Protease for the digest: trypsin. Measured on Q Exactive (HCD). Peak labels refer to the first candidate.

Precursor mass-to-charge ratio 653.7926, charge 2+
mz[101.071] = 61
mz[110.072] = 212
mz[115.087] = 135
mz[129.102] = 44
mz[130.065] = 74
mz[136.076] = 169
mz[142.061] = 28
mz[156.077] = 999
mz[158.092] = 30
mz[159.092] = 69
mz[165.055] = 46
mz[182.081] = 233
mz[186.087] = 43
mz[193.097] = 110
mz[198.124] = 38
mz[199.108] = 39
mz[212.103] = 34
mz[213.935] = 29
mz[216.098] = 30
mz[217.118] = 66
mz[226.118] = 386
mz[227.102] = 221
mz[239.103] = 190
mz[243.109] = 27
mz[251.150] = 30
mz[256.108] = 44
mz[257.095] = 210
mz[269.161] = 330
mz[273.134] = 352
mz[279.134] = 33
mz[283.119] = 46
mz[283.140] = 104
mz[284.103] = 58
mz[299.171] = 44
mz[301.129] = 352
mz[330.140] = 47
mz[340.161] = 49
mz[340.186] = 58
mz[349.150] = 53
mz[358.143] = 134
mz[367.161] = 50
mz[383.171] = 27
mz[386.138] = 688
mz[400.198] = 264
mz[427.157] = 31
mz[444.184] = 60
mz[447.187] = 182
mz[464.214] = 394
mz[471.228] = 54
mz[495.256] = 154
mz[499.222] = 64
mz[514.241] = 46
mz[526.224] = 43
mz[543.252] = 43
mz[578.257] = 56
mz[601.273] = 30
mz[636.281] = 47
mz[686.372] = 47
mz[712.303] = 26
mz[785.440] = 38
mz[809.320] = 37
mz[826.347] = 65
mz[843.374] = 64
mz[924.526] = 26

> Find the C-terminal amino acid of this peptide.
That is tyrosine (Y).

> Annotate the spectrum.
y1 +Y 182.08
y2 +G 239.10
y3 +Q 367.16
y4 +P 464.21
y5 +N 578.26
b2 +NW 301.13
b3 +V 400.20
b4 +N 514.24
b5 +S 601.27
b7 +QN 843.37
y3-H2O 349.15
y4-NH3 447.19
b2-H2O 283.12
b2-NH3 284.10
b3-NH3 383.17
b6-NH3 712.30
b7-NH3 826.35
a2 273.13
PQG internal 283.14
NSQ internal 330.14
QNP internal 340.16
NSQN internal 444.18
Q immonium 101.07
Y immonium 136.08
W immonium 159.09

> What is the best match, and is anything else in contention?
NWVNSQNPQGY [99%]

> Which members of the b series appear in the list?
b2, b3, b4, b5 and b7.

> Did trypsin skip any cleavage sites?
There are none.